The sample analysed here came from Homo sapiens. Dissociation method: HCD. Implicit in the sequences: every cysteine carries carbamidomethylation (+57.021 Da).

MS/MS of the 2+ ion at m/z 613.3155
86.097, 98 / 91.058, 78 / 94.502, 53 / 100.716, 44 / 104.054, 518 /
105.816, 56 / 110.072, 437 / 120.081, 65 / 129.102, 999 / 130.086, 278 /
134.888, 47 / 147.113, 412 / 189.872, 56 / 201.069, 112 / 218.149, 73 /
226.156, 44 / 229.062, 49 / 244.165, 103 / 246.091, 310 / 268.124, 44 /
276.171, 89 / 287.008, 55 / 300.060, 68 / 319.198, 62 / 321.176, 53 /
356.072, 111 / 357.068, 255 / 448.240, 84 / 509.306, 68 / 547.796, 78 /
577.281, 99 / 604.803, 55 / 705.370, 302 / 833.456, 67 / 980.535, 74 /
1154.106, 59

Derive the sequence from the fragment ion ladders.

The precursor, m/z 613.3155 with charge state 2+, has neutral mass 1224.616 Da.

y ions, from the C-terminus, starting at water plus a proton (19.018):
y1 147.113: +128.095 = K
y2 218.149: +71.036 = A
y3 319.198: +101.049 = T
y4 448.240: +129.042 = E
y5 577.281: +129.041 = E
y6 705.370: +128.089 = K
y8 980.535: +275.165 = a gap, perhaps F + K
From the final y ion to the full peptide (MH+): 245.09 = a gap, perhaps M + N

Reading, N- to C-terminus: [gap 245.09][gap 275.165]KEETAK (unresolved stretches are given as masses).

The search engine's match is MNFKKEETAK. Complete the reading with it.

- MN: calculated 245.083, observed 245.09
- FK: calculated 275.163, observed 275.165
The peptide's calculated mass is 1224.617 Da.

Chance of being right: 0.99
Explained peaks:
104.054: M immonium
120.081: F immonium
129.102: y1-H2O
130.086: y1-NH3
147.113: y1
218.149: y2
229.062: b2-NH3
246.091: b2
276.171: int. FK
319.198: y3
448.240: y4
547.796: y9^2
577.281: y5
604.803: p-NH3^2
705.370: y6
980.535: y8